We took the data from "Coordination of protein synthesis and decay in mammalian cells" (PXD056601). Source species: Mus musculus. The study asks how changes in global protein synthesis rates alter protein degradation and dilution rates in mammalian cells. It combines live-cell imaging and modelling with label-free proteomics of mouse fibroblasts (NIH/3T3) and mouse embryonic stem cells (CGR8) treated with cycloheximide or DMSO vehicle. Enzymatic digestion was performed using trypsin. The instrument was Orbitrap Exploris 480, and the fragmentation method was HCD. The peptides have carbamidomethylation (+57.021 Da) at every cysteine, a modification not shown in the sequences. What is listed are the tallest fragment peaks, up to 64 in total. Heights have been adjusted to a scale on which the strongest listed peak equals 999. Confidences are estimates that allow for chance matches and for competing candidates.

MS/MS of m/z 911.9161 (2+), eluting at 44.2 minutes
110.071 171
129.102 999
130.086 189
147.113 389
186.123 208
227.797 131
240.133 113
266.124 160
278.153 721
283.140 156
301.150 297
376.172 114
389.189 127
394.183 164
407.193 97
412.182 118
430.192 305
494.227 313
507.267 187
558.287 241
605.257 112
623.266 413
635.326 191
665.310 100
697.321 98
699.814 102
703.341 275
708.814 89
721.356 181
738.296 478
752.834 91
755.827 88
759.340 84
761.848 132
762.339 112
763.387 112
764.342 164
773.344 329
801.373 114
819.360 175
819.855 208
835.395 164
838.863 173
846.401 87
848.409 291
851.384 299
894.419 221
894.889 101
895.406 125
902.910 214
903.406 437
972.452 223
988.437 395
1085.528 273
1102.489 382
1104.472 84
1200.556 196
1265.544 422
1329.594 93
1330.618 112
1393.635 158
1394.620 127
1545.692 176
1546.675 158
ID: GKDEKYNHIDESEMK
Confidence in the match: 0.99
Competing matches: none
PTMs: none | Calculated monoisotopic mass: 1821.8203 Da | Share of listed intensity explained: 79% | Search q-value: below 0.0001 | Species: Mus musculus | Neutral mass: 1821.818 Da
Fragment matches: y(1) 147.113, y(2) 278.153, y(3) 407.193, y(4) 494.227, y(5) 623.266, y(6) 738.296, y(7) 851.384, y(8) 988.437, y(9) 1102.489, y(10) 1265.544, y(11) 1393.635, y(11)(2+) 697.321, y(12)(2+) 761.848, y(13)(2+) 819.360, b(2) 186.123, b(3) 301.150, b(4) 430.192, b(5) 558.287, b(6) 721.356, b(7) 835.395, b(8) 972.452, b(9) 1085.528, b(10) 1200.556, b(11) 1329.594, b(11)(2+) 665.310, b(12)(2+) 708.814, b(13) 1545.692, b(13)(2+) 773.344, b(14)(2+) 838.863, y(1)-18 129.102, y(1)-17 130.086, y(3)-18 389.189, y(5)-18 605.257, y(12)-18(2+) 752.834, b(3)-18 283.140, b(4)-18 412.182, b(6)-18 703.341, b(12)-18(2+) 699.814, b(13)-18(2+) 764.342, precursor-18(2+) 902.910, precursor-17(2+) 903.406, immonium H 110.071, y(13)(2+) M+1 819.855